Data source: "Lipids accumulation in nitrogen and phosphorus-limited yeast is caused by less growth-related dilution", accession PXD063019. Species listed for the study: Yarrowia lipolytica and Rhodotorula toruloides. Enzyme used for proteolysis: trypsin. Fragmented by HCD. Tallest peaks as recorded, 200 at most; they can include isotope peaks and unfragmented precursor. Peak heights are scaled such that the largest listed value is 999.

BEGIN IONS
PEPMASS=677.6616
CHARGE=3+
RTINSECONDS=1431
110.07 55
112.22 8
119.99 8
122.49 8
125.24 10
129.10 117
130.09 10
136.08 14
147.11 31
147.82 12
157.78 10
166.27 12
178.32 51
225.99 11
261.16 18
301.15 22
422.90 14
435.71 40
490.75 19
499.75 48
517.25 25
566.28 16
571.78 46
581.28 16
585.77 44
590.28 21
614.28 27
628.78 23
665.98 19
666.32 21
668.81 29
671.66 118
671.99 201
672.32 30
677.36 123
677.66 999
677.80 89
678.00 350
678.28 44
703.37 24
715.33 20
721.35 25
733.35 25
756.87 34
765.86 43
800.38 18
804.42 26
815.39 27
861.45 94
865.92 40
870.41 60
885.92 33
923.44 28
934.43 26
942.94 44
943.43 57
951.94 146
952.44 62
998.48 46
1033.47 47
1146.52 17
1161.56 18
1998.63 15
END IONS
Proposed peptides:
- KGDTVTMHYHGTLASNGNK (confidence 99%)
Modifications: none
Precursor mass error: -0.5 ppm
Intensity explained: 84%
Bond coverage: 17 of 18
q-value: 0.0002
Observed mass: 2029.963 Da
Order taken from the database: N16-G17
Peak identities: prec+++ (677.66), prec+++ iso1 (678.00), prec-NH3+++ (671.99), y18++ (951.94), prec-H2O+++ (671.66), y1-H2O (129.10), y9 (861.45), y18++ iso1 (952.44), b8 (870.41), y18-NH3++ (943.43), imm H (110.07), y10++ (499.75), b9 (1033.47), y10 (998.48), b10++ (585.77), b18++ (942.94), y14++ (765.86), y16++ (865.92), b8++ (435.71), b14++ (756.87), b17++ (885.92), y1 (147.11), prec-NH3+++ iso1 (672.32), y17++ (923.44), b11++ (614.28), y15++ (815.39), y8 (804.42), b18-NH3++ (934.43), b7 (733.35), b9++ (517.25), b13++ (721.35), y7 (703.37), b3 (301.15), y6 (590.28), y13++ (715.33), y10-H2O++ (490.75), y2 (261.16), b15++ (800.38), y11 (1161.56), y11++ (581.28), imm Y (136.08), y1-NH3 (130.09)